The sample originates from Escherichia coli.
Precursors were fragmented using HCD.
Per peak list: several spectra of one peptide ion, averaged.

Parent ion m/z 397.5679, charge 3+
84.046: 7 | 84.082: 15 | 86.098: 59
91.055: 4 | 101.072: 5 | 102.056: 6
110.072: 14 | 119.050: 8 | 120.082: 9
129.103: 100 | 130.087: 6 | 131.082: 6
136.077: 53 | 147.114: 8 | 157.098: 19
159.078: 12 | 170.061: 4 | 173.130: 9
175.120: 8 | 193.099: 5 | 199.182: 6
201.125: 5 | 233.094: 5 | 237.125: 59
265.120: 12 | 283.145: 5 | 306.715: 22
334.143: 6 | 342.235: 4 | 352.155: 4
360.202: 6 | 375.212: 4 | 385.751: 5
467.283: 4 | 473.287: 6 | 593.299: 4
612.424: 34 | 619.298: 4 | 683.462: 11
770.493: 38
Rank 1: GVTYSAPLRVK, 0.99
Bonds covered: 6 of 10
Organism: Escherichia coli
Annotation: 84.082 imm. K-NH3 | 86.098 imm. L/I | 129.103 a2 | 130.087 y1-NH3 | 131.082 SA-CO internal | 136.077 imm. Y | 147.114 y1 | 157.098 b2 | 159.078 SA internal | 173.130 VT-CO internal | 201.125 VT internal | 237.125 TY-CO internal | 265.120 TY internal | 306.715 y5²⁺ | 334.143 TYS-H2O internal | 342.235 y6²⁺ | 352.155 TYS internal | 385.751 y7²⁺ | 467.283 y8²⁺ | 612.424 y5 | 683.462 y6 | 770.493 y7